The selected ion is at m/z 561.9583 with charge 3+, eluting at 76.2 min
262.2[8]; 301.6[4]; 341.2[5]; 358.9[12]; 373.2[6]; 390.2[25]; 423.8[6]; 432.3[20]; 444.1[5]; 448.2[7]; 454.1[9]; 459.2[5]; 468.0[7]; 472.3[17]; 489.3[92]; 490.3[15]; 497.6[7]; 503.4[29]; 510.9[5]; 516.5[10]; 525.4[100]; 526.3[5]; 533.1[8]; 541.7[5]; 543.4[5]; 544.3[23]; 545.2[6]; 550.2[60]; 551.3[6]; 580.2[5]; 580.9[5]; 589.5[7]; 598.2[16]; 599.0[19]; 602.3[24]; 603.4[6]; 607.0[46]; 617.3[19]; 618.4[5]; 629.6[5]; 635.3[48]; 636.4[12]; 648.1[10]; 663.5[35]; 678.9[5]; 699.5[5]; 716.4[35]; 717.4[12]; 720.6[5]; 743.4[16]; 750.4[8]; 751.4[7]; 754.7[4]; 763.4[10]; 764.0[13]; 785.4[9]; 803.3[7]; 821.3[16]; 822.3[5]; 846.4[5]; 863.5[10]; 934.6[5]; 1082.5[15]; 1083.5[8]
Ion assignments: 262.2 y2 +DK | 390.2 y3 +Q | 489.3 y4 +V | 602.3 y5 +I | 301.6 y5 2+ | 716.4 y6 +N | 358.9 y6 2+ | 863.5 y7 +F | 432.3 y7 2+ | 934.6 y8 +A | 525.4 y9 2+ +D | 607.0 y10 2+ +Y | 663.5 y11 2+ +L | 763.4 y13 2+ +SI | 472.3 b5 | 635.3 b6 +Y | 750.4 b7 +D | 821.3 b8 +A | 1082.5 b10 +FN | 541.7 b10 2+ | 648.1 b12 2+ +IV | 373.2 y3-NH3 | 846.4 y7-NH3 | 516.5 y9-H2O 2+ | 341.2 b4-H2O | 617.3 b6-H2O | 490.3 y4 isotope | 603.4 y5 isotope | 618.4 b6-H2O isotope | 636.4 b6 isotope | 717.4 y6 isotope | 822.3 b8 isotope | 1083.5 b10 isotope
Putative peptide: ASSILYDAFNIVQDK
Certainty: 99%
Could also be: none found
Chemical formula: C76H118N18O25
Monoisotopic mass: 1682.8516 Da
Precursor mass error: +0.9 ppm
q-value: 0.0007

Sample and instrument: Peptides were generated by digestion with trypsin. Instrument used: LTQ Orbitrap Velos. Fragmentation used: CID. Fragments were measured at unit resolution, so match them within 0.5 m/z.